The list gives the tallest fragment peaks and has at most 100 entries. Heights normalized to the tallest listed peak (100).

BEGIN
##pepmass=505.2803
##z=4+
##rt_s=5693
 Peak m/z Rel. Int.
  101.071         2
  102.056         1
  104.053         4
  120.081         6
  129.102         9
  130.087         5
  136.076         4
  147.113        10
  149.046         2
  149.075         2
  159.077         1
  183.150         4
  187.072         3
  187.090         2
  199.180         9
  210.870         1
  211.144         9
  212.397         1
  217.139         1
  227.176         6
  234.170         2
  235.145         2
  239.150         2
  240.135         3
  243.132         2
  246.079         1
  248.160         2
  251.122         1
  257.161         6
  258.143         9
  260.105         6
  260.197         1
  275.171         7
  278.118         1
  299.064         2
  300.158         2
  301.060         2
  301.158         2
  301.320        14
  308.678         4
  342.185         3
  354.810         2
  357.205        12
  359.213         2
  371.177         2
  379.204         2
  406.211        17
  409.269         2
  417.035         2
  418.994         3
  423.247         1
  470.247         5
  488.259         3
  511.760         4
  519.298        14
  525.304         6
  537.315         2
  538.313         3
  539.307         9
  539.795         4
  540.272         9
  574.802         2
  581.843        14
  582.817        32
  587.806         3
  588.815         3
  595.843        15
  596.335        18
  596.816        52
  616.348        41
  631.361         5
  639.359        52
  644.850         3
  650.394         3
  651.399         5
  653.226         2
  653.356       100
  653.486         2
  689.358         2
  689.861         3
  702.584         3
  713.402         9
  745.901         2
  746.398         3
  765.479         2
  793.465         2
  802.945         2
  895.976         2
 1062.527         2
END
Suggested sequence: DGFRNLYRGILPPLMQK [high]
Elemental formula: C92H148N26O23S
Calculated monoisotopic mass: 2017.0931 Da
Bonds covered: 9 of 16
Protein's organism: Mus musculus
Measured neutral mass: 2017.092 Da
Fragment matches: 101.07 -> imm. Q, 104.05 -> imm. M, 120.08 -> imm. F, 129.10 -> y(1)-H2O, 130.09 -> y(1)-NH3, 136.08 -> imm. Y, 147.11 -> y(1), 183.15 -> int(LP-CO), 199.18 -> int(IL-CO), 211.14 -> int(LP), 227.18 -> int(IL), 257.16 -> y(2)-H2O, 258.14 -> y(2)-NH3, 260.11 -> int(MQ), 275.17 -> y(2), 308.68 -> y(5)^2, 342.19 -> int(PLM), 357.21 -> y(6)^2, 406.21 -> y(3), 470.25 -> int(PLMQ), 511.76 -> b(8)^2, 519.30 -> y(4), 540.27 -> b(9)^2, 587.81 -> b(10)-H2O^2, 596.82 -> b(10)^2, 616.35 -> y(5), 644.85 -> b(11)-NH3^2, 653.36 -> b(11)^2, 713.40 -> y(6)

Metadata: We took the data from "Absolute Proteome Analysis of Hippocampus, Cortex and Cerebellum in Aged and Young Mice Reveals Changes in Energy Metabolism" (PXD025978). Organism(s): Mus musculus. Conditions of this sample: strain: C57BL/10J; extract: SDS lysate, MED FASP LysC and trypsin digest. The peptides result from digestion with trypsin. Run on Q Exactive HF, fragmented with HCD.